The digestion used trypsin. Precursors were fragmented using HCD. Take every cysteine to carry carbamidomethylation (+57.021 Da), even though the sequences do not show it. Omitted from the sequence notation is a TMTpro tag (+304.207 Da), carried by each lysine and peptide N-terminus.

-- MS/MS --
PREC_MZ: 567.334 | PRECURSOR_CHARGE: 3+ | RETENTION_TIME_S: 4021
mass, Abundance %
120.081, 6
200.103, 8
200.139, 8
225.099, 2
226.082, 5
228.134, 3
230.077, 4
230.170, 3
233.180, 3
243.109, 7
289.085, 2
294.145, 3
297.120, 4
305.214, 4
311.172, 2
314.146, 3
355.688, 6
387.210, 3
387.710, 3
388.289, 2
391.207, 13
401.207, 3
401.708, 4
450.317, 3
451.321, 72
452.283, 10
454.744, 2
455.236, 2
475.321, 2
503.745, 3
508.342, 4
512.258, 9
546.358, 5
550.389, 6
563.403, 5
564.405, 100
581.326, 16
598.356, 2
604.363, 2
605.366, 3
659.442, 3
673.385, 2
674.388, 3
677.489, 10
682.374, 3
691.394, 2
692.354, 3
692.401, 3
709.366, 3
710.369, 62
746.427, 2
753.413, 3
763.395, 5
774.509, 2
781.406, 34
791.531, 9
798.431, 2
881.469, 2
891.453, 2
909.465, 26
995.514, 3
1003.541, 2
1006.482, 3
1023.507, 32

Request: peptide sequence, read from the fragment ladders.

The precursor ion (m/z 567.334, charge 3+) has a neutral mass of 1698.980 Da.

The y ladder begins at 19.018 (water plus a proton) and is read from the C-terminus:
y1 451.321: +432.303 = K(+304.21)
y2 564.405: +113.084 = L/I
y3 677.489: +113.084 = L/I
y4 791.531: +114.042 = N
Step from the final y ion to the whole peptide (MH+): 908.46 = a gap, not read here

In the b series, reading runs from the N-terminus and begins at a proton (1.007):
b1 452.283: +451.276 = F with the terminal +304.21
b2 581.326: +129.043 = E
b3 710.369: +129.043 = E
b4 781.406: +71.037 = A
b5 909.465: +128.059 = Q
b6 1023.507: +114.042 = N
From the last b ion to the whole peptide (MH+ - H2O): 658.47 = a gap, not read here

For the matched peptide, FEEAQNILK, the calculated mass is 1698.980 Da. These steps cannot tell L from I.

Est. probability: 99%
Fragment annotation:
m/z 564.405: y2
m/z 451.321: y1
m/z 710.369: b3
m/z 781.406: b4
m/z 1023.507: b6
m/z 909.465: b5
m/z 581.326: b2
m/z 452.283: b1
m/z 677.489: y3
m/z 791.531: y4
m/z 200.139: int NI-28
m/z 200.103: int AQ
m/z 243.109: int QN
m/z 120.081: immonium F
m/z 763.395: b4-18
m/z 305.214: tag ion
m/z 1006.482: b6-17
m/z 753.413: a4
m/z 314.146: int AQN
m/z 682.374: a3
m/z 995.514: a6
m/z 228.134: int NI
m/z 692.354: b3-18
m/z 881.469: a5
m/z 774.509: y4-17
m/z 891.453: b5-18